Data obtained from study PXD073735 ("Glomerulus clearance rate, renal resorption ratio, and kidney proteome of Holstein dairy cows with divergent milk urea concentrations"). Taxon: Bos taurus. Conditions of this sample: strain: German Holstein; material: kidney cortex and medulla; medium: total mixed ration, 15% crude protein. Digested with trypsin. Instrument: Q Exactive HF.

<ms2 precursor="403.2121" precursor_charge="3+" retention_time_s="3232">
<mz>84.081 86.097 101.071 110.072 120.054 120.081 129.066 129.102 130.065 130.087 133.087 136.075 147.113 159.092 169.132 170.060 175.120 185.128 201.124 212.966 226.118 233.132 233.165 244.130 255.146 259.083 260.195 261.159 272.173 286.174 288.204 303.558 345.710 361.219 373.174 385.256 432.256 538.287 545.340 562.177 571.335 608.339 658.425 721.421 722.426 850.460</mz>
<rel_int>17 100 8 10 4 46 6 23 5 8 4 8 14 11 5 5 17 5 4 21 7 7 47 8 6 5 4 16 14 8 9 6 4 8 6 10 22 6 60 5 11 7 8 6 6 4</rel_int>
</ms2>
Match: AGGPEGPAWLPR - 90%
PTMs: none
Elemental formula: C55H82N16O15
Precursor error: -0.1 ppm
Backbone bonds with an ion: 5 of 11
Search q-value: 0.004
Source protein: Tubulin tyrosine ligase like 12 (TTLL12, Q08E58)
Precursor neutral mass: 1206.614 Da
Peak labels: [(86.097, "imm L/I"), (101.071, "a(2)"), (129.066, "b(2)"), (159.092, "imm W"), (175.120, "y(1)"), (226.118, "int(GPA)"), (255.146, "y(2)-NH3"), (272.173, "y(2)"), (286.174, "y(4)++"), (385.256, "y(3)"), (571.335, "y(4)")]